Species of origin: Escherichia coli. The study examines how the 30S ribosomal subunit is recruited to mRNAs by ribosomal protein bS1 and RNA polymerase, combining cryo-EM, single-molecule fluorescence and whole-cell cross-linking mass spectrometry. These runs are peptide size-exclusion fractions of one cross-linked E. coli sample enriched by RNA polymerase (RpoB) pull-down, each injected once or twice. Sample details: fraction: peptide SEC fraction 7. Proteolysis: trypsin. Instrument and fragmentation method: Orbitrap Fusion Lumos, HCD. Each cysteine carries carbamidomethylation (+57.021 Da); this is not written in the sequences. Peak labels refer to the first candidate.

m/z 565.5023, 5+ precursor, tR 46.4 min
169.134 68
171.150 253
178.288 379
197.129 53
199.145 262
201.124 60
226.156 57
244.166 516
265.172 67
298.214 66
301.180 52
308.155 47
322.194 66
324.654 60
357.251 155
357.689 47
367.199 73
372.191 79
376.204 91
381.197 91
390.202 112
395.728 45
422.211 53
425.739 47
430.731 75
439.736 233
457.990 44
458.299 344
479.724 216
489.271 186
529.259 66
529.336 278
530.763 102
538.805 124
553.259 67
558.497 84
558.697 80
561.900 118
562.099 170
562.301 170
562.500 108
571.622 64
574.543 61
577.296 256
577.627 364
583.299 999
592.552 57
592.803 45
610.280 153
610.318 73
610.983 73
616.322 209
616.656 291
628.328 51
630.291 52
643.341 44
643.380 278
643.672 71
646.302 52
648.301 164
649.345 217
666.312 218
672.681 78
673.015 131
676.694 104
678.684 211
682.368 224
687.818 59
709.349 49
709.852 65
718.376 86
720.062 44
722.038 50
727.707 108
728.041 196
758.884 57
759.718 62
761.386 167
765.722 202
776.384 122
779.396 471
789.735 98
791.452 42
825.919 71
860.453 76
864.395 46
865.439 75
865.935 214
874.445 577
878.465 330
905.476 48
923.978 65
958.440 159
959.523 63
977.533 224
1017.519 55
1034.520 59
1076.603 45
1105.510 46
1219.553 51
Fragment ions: {"244.166": "y2", "357.251": "y3", "458.299": "y4", "529.336": "y5", "265.172": "y5^2+", "643.380": "y6", "322.194": "y6^2+", "395.728": "y7^2+", "905.476": "y8", "1034.520": "y9", "776.384": "y14^2+", "825.919": "y15^2+", "874.445": "y16^2+", "583.299": "y16^3+", "923.978": "y17^2+", "616.322": "y17^3+", "649.345": "y18^3+", "682.368": "y19^3+", "720.062": "y20^3+", "666.312": "b6", "779.396": "b7", "390.202": "b7^2+", "878.465": "b8", "439.736": "b8^2+", "977.533": "b9", "489.271": "b9^2+", "1076.603": "b10", "538.805": "b10^2+", "1017.519": "b19^2+", "678.684": "b19^3+", "727.707": "b20^3+", "765.722": "b21^3+", "226.156": "y2-18", "865.439": "y16-18^2+", "865.935": "y16-17^2+", "648.301": "b6-18", "324.654": "b6-18^2+", "761.386": "b7-18", "381.197": "b7-18^2+", "860.453": "b8-18", "430.731": "b8-18^2+", "959.523": "b9-18", "561.900": "precursor-18^5+", "562.099": "precursor-17^5+", "169.134": "internal VP-28", "171.150": "internal VV-28", "197.129": "internal VP", "199.145": "internal VV", "201.124": "internal SL", "298.214": "internal VVV", "562.301": "precursor-17^5+ M+1", "562.500": "precursor-17^5+ M+2", "616.656": "y17^3+ M+1", "728.041": "b20^3+ M+1"}
Top candidate: EKGYTSLVVVPVGHHSVEDFNATLPK
How sure: 0.99
Modifications: none | Calculated monoisotopic mass: 2822.4603 Da | Intensity explained: 70% | Bonds covered: 15 of 25 | Stretches of unproven order: E1-S6, G13-V17, P25-K26